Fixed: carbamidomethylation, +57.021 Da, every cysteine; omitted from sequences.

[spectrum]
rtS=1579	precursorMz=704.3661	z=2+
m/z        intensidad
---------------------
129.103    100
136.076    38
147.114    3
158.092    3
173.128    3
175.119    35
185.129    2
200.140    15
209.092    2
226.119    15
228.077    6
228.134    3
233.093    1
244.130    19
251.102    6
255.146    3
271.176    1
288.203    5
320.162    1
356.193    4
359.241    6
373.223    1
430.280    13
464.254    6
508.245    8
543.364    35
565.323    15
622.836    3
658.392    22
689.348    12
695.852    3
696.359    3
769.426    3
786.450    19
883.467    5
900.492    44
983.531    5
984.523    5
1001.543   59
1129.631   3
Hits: {"YDKTNQDLAALR": "99%"}
PTMs: none | Chemical formula: C60H98N18O21 | Theoretical neutral mass: 1406.7154 Da | Matched intensity: 67% | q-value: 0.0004 | Precursor neutral mass: 1406.718 Da
Ions assigned:
mz,ion
136.08,imm Y
158.09,y_1-NH3+
175.12,y_1+
185.13,LA internal
244.13,DK internal
251.10,a_2+
271.18,y_2-NH3+
288.20,y_2+
359.24,y_3+
430.28,y_4+
508.25,b_4+
543.36,y_5+
565.32,y_10++
622.84,y_11++
658.39,y_6+
695.85,prec-NH3++
696.36,prec-NH3++ M+1
769.43,y_7-NH3+
786.45,y_7+
883.47,y_8-NH3+
900.49,y_8+
983.53,y_9-H2O+
984.52,y_9-NH3+
1001.54,y_9+
1129.63,y_10+

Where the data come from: The specimen is from Leishmania mexicana MHOM/GT/2001/U1103. Digestion protease: trypsin. Measured on Q Exactive.